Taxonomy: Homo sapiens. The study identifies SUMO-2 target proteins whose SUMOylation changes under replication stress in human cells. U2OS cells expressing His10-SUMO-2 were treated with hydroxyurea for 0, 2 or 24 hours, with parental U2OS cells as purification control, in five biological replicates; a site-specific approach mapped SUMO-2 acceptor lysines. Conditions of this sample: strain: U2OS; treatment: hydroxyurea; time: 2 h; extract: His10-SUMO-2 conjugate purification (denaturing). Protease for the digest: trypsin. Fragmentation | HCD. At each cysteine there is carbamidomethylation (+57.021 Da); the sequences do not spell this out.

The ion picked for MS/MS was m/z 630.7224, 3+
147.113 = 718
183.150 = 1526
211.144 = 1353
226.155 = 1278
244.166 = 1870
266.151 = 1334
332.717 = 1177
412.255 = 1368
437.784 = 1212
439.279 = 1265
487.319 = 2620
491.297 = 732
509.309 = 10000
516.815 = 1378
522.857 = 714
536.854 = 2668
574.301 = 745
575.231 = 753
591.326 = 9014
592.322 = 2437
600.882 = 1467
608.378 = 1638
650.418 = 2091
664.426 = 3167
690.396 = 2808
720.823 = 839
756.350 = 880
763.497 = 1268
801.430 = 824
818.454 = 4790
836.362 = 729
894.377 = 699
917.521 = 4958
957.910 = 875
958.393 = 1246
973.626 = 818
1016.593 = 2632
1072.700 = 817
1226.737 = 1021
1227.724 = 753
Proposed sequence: RGPKPKPLVVQVPTFAR
Probability correct: 0.90
Mass error: +4.8 ppm
Matched intensity: 61%
Organism: Homo sapiens
Observed mass: 1889.145 Da
Residues whose order the peaks leave open: R1-K4, P5-K6, P7-L8, P13-R17
Fragment annotation: {"y5": 591.33, "y6": 690.40, "y7": 818.45, "y8": 917.52, "y9": 1016.59, "y11": 1226.74, "b4": 439.28, "b6": 664.43, "b6++": 332.72, "b8++": 437.78, "b9": 973.63, "b9++": 487.32, "b10": 1072.70, "b10++": 536.85, "b11++": 600.88, "b12++": 650.42, "y5-NH3": 574.30, "y7-NH3": 801.43, "internal PL-CO": 183.15, "internal PL": 211.14, "internal PK": 226.16}